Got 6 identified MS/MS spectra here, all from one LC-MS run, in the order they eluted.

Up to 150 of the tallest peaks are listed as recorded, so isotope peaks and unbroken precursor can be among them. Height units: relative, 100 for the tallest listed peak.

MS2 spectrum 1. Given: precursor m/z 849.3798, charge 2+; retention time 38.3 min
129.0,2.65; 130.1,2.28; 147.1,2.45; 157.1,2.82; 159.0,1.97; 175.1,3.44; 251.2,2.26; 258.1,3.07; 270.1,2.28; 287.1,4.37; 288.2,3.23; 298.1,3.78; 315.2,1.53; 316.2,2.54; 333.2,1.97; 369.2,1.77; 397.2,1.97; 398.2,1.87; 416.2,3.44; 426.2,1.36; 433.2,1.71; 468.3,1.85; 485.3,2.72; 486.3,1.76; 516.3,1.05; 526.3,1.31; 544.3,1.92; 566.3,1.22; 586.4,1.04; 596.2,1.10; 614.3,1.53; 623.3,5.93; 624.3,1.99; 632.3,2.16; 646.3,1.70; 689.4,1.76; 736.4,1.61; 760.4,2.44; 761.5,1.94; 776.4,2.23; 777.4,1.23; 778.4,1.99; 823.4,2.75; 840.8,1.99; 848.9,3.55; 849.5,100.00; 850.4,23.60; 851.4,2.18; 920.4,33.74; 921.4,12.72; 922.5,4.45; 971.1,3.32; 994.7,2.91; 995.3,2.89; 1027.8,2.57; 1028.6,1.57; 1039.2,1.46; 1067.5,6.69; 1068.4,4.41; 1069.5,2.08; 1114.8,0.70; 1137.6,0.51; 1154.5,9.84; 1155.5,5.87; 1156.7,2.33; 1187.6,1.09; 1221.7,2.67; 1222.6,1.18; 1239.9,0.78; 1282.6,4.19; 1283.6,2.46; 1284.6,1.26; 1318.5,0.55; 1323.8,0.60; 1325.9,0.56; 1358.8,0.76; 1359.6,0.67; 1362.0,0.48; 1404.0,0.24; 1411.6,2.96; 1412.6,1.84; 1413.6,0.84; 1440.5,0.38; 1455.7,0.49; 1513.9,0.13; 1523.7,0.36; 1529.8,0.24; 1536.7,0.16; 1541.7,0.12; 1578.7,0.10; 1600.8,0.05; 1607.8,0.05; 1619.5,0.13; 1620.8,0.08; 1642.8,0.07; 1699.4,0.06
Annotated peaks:
920.4 y9
921.4 y9 isotope
1154.5 y11
1067.5 y10
623.3 y6
1155.5 y11 isotope
1068.4 y10 isotope
287.1 b3
1282.6 y12
175.1 y1
416.2 b4
1411.6 y13
157.1 y1-H2O
823.4 y8
1283.6 y12 isotope
760.4 b7-H2O
270.1 b3-NH3
778.4 b7
624.3 y6 isotope
159.0 b2
544.3 b5
1412.6 y13 isotope
736.4 y7
614.3 b6-NH3
526.3 b5-H2O
566.3 y5
516.3 a5
1523.7 b15
1578.7 y15-H2O
Possible sequences:
* TGQEQSFPSLGSCNSR (90%)

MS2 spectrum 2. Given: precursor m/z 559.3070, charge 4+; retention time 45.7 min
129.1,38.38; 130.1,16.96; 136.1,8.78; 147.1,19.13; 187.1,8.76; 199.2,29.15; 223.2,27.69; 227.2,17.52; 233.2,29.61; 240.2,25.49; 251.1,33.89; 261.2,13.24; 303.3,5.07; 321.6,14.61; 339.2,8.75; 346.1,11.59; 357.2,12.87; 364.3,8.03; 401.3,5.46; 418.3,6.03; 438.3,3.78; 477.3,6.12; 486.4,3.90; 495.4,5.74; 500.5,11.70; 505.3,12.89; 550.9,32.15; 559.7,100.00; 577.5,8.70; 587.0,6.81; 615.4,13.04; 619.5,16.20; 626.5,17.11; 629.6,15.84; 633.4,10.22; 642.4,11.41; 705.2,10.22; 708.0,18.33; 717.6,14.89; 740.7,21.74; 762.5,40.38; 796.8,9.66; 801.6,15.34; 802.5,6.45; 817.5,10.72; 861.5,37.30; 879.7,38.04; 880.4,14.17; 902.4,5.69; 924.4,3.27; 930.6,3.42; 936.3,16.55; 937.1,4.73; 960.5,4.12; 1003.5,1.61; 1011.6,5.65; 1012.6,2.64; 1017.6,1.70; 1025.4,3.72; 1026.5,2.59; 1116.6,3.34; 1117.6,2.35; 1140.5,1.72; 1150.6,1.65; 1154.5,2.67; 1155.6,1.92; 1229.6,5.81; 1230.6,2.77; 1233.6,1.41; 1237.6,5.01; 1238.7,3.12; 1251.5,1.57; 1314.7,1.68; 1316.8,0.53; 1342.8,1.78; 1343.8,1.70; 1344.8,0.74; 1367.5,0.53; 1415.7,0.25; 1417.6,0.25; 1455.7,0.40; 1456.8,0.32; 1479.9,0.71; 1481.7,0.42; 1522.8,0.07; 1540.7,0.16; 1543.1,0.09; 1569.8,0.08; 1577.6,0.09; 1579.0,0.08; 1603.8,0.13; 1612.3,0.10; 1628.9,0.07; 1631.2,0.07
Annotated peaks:
129.1 y1-H2O
879.7 y18^2+
251.1 b2
233.2 b2-H2O
223.2 a2
740.7 b15^2+
147.1 y1
936.3 y19^2+
801.6 y16^2+
321.6 y6^2+
615.4 b6-H2O
505.3 y5
642.4 y6
705.2 b14^2+
633.4 b6
796.8 b16^2+
577.5 b17^3+
364.3 b3
587.0 y18^3+
477.3 b4
418.3 y4
401.3 y4-NH3
438.3 y13^3+
Possible sequences:
* HLLIGVSSDRGLCGAIHSSIAK (90%)

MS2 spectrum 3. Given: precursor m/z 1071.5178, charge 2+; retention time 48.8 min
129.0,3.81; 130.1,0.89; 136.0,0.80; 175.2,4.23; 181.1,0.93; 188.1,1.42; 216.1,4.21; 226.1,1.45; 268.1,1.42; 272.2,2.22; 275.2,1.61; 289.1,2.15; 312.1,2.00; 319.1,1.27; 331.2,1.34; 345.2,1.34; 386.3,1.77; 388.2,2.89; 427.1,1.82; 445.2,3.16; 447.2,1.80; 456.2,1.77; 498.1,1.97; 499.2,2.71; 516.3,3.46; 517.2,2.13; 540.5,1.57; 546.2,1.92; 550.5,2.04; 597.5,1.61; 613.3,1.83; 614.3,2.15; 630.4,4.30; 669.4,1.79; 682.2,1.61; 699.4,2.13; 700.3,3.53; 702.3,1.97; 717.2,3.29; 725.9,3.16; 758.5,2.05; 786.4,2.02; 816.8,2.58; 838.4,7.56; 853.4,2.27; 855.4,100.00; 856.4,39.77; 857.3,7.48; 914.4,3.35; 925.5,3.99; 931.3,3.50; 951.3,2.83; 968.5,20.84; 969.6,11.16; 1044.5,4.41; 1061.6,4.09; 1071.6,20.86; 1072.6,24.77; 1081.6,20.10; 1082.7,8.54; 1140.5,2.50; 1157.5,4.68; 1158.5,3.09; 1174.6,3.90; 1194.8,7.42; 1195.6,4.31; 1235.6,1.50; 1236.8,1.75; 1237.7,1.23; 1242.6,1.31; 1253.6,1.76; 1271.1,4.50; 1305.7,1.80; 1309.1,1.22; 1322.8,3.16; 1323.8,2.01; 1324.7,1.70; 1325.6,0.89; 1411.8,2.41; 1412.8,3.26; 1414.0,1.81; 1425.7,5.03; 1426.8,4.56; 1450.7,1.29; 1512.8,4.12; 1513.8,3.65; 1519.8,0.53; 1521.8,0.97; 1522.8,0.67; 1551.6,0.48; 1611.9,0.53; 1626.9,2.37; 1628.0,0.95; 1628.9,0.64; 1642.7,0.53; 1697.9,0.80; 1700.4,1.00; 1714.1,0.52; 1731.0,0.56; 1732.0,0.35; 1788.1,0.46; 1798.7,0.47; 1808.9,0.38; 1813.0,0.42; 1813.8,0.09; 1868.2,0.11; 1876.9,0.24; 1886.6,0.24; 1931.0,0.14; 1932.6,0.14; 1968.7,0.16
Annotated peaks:
855.4 y7
856.4 y7 isotope
968.5 y8
1081.6 y9
969.6 y8 isotope
1082.7 y9 isotope
838.4 y7-NH3
1194.8 y10
1425.7 y12
1157.5 b11-NH3
1426.8 y12 isotope
1044.5 b10-NH3
1195.6 y10 isotope
175.2 y1
216.1 b2
1061.6 b10
1174.6 b11
700.3 b7-NH3
931.3 b9-NH3
516.3 y4
717.2 b7
1322.8 y11
445.2 b4
1158.5 b11-NH3 isotope
388.2 y3
499.2 b5-NH3
272.2 y2-NH3
289.1 y2
699.4 b7-H2O
758.5 y6
1323.8 y11 isotope
Possible sequences:
* NTNDANSCQIIIPQNQVNR (90%)

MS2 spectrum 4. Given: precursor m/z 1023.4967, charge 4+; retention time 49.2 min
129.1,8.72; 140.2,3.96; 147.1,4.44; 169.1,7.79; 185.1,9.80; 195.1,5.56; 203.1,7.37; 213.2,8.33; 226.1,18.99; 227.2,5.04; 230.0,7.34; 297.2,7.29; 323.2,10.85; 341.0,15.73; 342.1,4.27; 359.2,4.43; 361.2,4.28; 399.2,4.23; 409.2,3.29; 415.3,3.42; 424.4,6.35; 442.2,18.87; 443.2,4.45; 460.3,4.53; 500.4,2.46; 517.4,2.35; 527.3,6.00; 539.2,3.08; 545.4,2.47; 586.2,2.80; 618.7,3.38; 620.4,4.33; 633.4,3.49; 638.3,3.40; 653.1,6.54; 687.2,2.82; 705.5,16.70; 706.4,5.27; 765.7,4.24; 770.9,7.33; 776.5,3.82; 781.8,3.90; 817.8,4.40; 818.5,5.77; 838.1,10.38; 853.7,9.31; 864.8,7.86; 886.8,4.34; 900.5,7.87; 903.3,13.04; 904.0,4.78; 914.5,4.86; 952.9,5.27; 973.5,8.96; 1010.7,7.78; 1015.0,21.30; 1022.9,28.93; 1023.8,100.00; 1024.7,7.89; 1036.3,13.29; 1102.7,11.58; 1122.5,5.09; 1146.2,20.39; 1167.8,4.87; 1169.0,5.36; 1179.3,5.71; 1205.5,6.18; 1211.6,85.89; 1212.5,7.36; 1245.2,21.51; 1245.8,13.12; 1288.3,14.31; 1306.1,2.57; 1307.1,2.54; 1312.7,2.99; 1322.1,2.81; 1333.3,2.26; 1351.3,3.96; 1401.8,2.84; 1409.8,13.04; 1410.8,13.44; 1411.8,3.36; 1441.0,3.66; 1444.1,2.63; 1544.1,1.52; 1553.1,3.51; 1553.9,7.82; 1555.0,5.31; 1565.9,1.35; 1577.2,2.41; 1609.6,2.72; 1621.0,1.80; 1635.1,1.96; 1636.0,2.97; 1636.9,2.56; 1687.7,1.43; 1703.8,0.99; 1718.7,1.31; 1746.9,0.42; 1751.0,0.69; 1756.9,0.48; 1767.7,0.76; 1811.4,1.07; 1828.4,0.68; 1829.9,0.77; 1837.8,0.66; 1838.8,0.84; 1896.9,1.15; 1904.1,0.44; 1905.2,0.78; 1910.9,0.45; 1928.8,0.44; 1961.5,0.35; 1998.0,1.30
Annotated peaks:
1211.6 b11
1245.2 y33^3+ or y22-H2O^2+
1146.2 y30^3+
442.2 b4-H2O
705.5 y12^2+
1410.8 y12 isotope
903.3 y16^2+
1409.8 y12
1102.7 y9
853.7 y15^2+
973.5 y8
129.1 y1-H2O
213.2 b2-H2O
203.1 a2
1212.5 b11 isotope
460.3 b4
147.1 y1
359.2 b3
361.2 y3
1441.0 y25^2+
638.3 b6-H2O
539.2 b5-H2O
1312.7 y11
1635.1 y14
1904.1 y17
Possible sequences:
* ETQTPVMAQPKEDEEEDDDVVAPKPPIEPEEEKTLK (90%)

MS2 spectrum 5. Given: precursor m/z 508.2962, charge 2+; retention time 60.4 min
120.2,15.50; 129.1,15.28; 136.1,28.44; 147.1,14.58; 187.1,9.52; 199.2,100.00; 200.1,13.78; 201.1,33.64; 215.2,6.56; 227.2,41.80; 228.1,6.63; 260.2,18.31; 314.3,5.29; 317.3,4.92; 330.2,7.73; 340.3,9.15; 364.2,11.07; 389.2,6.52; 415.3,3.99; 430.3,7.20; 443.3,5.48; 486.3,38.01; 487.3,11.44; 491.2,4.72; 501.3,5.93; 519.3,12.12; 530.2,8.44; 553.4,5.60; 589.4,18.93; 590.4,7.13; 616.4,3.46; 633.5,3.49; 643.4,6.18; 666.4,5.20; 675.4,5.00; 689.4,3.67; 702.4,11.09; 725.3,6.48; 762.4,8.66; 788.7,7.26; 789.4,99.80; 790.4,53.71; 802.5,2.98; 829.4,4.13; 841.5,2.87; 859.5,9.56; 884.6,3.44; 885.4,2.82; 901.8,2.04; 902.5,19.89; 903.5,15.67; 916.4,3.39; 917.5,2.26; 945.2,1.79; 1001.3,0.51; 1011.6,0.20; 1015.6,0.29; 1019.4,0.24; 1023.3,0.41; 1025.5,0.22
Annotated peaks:
199.2 a2
789.4 y7
790.4 y7 isotope
227.2 b2
486.3 y4
902.5 y8
589.4 y5
260.2 y2
129.1 y1-H2O
147.1 y1
487.3 y4 isotope
702.4 y6
530.2 b5
590.4 y5 isotope
389.2 y3
314.3 b3
884.6 y8-H2O
841.5 a8
Possible sequences:
* ILSLCPEIK (90%)

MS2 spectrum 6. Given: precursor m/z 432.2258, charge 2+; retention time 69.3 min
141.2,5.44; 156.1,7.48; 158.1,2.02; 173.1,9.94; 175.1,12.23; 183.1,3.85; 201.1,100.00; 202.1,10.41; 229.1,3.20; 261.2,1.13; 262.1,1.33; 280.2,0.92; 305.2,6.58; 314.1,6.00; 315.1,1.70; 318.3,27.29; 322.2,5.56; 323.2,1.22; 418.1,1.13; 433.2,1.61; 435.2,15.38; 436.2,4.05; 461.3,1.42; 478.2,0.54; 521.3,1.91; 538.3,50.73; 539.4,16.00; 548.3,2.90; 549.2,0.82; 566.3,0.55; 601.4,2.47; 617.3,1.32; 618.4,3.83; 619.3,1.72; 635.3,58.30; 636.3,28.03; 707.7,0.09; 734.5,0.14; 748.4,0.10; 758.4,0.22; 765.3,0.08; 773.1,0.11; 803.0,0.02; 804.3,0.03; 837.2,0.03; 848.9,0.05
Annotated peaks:
201.1 a2
635.3 y5
538.3 y4
636.3 y5 isotope
318.3 y5^2+
539.4 y4 isotope
435.2 y3
175.1 y1
305.2 y2-NH3
322.2 y2
436.2 y3 isotope
618.4 y5-NH3
229.1 b2
158.1 y1-NH3
619.3 y5-NH3 isotope
Possible sequences:
* DIPCIFR (90%)

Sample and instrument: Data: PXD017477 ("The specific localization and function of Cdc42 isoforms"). The sample comes from Homo sapiens. The study asks whether the two splice isoforms of CDC42, the ubiquitous (CDC42u) and the brain isoform (CDC42b), bind different partners. GFP-tagged constitutively active forms of each isoform, and a GFP-only control, were expressed in HEK cells and pulled down with GFP-Trap beads. Co-precipitated proteins were identified by LC-MS/MS with 4 replicates per condition. Experimental condition: strain: HEK; material: cell lysate; extract: GFP-Trap immunoprecipitation, on-bead trypsin/LysC digest; time: 2 days after transfection. The proteins underwent trypsin digestion. Mass spectrometer: Orbitrap Fusion. Fragmentation method: HCD. MS2 resolution: low (0.5 m/z tolerance).